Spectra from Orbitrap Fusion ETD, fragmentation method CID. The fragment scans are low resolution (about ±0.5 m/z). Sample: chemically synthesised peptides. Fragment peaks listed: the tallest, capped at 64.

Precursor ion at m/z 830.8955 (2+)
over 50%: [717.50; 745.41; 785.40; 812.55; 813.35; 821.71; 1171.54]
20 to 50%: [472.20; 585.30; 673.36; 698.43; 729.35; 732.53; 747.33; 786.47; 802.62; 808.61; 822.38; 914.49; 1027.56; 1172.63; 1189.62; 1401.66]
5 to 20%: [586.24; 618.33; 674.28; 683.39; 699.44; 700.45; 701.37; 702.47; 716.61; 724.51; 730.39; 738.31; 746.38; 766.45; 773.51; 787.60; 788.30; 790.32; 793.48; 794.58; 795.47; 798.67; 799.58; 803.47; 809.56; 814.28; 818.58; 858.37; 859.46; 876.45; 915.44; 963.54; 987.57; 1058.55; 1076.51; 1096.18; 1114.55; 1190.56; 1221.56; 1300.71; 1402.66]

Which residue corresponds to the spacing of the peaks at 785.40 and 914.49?
The spacing of 129.09 matches glutamate (E), whose residue mass is 129.04.

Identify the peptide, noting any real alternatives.
C(+57.02)VTEGSLESLLNTTH [99%]

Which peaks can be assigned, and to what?
  472.20 y(4)
  585.30 y(5)
  586.24 y(5) isotope
  698.43 y(6)
  701.37 y(13) 2+
  729.35 b(7)-H2O
  730.39 b(7)-H2O isotope
  747.33 b(7)
  785.40 y(7)
  786.47 y(7) isotope
  821.71 precursor-H2O 2+
  858.37 b(8)-H2O
  859.46 b(8)-H2O isotope
  876.45 b(8)
  914.49 y(8)
  915.44 y(8) isotope
  963.54 b(9)
  1027.56 y(9)
  1058.55 b(10)-H2O
  1076.51 b(10)
  1114.55 y(10)
  1171.54 y(11)
  1172.63 y(11) isotope
  1189.62 b(11)
  1190.56 b(11) isotope
  1300.71 y(12)
  1401.66 y(13)
  1402.66 y(13) isotope

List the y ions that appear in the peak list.
y4, y5, y6, y7, y8, y9, y10, y11, y12 and y13.